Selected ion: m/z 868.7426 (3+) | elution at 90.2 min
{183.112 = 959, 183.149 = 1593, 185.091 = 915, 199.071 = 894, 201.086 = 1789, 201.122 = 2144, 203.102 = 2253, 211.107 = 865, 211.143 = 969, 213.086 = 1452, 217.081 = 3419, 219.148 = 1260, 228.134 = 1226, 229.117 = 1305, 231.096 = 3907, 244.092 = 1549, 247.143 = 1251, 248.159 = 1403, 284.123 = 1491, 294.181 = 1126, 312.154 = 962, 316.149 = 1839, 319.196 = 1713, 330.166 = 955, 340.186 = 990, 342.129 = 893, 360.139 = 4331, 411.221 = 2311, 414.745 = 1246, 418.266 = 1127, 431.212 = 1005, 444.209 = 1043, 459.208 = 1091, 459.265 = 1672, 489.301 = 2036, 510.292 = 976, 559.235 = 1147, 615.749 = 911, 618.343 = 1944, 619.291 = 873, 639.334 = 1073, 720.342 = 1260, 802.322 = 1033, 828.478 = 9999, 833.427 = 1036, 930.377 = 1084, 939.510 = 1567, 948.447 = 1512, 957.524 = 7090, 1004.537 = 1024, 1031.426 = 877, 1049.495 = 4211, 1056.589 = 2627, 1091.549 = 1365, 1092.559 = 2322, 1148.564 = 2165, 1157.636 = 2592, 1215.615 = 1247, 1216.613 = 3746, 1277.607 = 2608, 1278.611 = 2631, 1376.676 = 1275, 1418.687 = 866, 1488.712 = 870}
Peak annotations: 248.16 y2 +TK; 319.20 y3 +A; 418.27 y4 +V; 489.30 y5 +A; 618.34 y6 +E; 828.48 y8 +PI; 414.75 y8^2; 957.52 y9 +E; 1056.59 y10 +V; 1157.64 y11 +T; 217.08 b2 +TD; 316.15 b3 +V; 444.21 b4 +Q; 559.24 b5 +D; 802.32 b7 +NE; 930.38 b8 +Q; 1031.43 b9 +T; 201.12 y4-17^2; 939.51 y9-18; 199.07 b2-18; 183.15 int. PI-28; 201.09 int. EA; 203.10 int. ET-28; 211.11 int. VE-18; 211.14 int. PI; 213.09 int. ET-18; 228.13 int. VQ; 229.12 int. VE; 231.10 int. ET; 244.09 int. QD; 312.15 int. ETV-18; 330.17 int. ETV; 340.19 int. EPI; 411.22 int. PIEA; 459.21 int. ETVE; 510.29 int. PIEAV
Likeliest peptide: TDVQDNEQTSEAETVEPIEAVATK
Confidence in the match: firm, 99%
Modified residues: none
Chemical formula: C107H174N28O47
Monoisotopic mass: 2603.2086 Da
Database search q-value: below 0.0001
Source protein: LRR binding FLII interacting protein 1 (LRRFIP1, A0A671VB21)
Species: Sparus aurata
Residues whose order the peaks leave open: T1-D2, N6-E7, S10-E13, P17-I18, T23-K24

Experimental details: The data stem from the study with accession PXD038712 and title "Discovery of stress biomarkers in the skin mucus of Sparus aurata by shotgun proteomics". The sample derives from Sparus aurata. Experimental condition: material: skin mucus; treatment: hypoxia. Protein digestion was performed with trypsin. What were the spectra measured on? Q Exactive.